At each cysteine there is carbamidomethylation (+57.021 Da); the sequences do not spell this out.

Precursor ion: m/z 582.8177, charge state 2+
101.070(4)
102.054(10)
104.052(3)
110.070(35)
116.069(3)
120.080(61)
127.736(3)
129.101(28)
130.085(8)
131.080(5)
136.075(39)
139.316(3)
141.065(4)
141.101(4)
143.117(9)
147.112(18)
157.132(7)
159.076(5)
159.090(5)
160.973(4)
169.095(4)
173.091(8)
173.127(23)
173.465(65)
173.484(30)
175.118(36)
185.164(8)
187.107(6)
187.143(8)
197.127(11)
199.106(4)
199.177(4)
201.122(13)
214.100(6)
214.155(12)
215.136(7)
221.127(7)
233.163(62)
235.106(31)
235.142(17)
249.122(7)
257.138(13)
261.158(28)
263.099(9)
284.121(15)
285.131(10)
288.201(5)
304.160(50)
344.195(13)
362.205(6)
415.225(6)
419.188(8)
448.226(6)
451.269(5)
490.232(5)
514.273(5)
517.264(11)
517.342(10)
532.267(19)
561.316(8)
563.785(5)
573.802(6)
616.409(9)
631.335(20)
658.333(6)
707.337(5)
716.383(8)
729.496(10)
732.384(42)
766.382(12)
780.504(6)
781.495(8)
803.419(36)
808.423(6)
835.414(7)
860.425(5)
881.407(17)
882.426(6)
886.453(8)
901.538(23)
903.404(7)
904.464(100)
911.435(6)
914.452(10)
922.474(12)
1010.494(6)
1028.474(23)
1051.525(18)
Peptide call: IFTATVLDER (confidence 99%)
Monoisotopic mass: 1163.6186 Da
Intensity explained: 46%
Bond coverage: 9 of 9
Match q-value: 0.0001
Precursor neutral mass: 1163.621 Da
Marked peaks:
imm E	102.054
imm F	120.080
internal TA	173.091
internal TV-CO	173.127
y1	175.118
internal TV	201.122
internal FT-CO	221.127
a2	233.163
internal FT	249.122
b2	261.158
y2	304.160
b3-H2O	344.195
b3	362.205
b4-H2O	415.225
y3	419.188
y9-H2O^2	517.264
y4	532.267
prec-H2O^2	573.802
y5	631.335
y6	732.384
y7	803.419
y8-H2O	886.453
y8	904.464
y9	1051.525

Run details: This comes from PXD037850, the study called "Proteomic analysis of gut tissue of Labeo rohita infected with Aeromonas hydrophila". The sample was obtained from Labeo rohita. Recorded for this sample: material: intestine tissue; treatment: vehicle (PBS injection); time: 48 hours post infection. The proteins had been digested by trypsin. Acquired on Orbitrap Fusion with HCD.